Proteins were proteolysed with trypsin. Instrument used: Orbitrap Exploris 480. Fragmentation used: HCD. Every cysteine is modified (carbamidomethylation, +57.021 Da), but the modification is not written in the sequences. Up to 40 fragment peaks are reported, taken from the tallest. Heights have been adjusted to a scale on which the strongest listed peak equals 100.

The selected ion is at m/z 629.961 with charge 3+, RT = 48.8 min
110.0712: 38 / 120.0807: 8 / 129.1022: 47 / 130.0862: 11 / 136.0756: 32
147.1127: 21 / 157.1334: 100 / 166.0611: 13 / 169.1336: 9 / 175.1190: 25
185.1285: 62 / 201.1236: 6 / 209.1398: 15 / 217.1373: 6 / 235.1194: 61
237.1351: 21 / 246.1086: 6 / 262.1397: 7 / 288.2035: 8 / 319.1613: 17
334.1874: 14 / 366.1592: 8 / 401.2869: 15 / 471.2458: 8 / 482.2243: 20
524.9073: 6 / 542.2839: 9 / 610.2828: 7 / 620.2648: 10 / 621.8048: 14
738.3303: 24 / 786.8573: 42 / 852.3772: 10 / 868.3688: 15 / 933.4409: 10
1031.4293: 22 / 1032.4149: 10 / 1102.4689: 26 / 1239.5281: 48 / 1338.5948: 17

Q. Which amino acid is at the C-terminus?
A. Lysine, K.

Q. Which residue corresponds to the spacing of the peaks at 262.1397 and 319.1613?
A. Delta = 57.0216; match: glycine (G) (residue mass 57.0215).

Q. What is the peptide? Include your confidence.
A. ALMPHVHAYEEQYGDK
Confidence: secure, 99%
Alternatives: none

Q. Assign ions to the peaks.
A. 147.1127: y(1)+ | 262.1397: y(2)+ | 319.1613: y(3)+ | 482.2243: y(4)+ | 610.2828: y(5)+ | 868.3688: y(7)+ | 1031.4293: y(8)+ | 1102.4689: y(9)+ | 1239.5281: y(10)+ | 620.2648: y(10)++ | 1338.5948: y(11)+ | 738.3303: y(12)++ | 786.8573: y(13)++ | 524.9073: y(13)+++ | 852.3772: y(14)++ | 185.1285: b(2)+ | 129.1022: y(1)-H2O+ | 130.0862: y(1)-NH3+ | 157.1334: a(2)+ | 209.1398: internal-HV-CO | 235.1194: internal-PH | 237.1351: internal-HV | 334.1874: internal-PHV | 366.1592: internal-MPH | 471.2458: internal-PHVH | 542.2839: internal-PHVHA | 110.0712: immonium H | 136.0756: immonium Y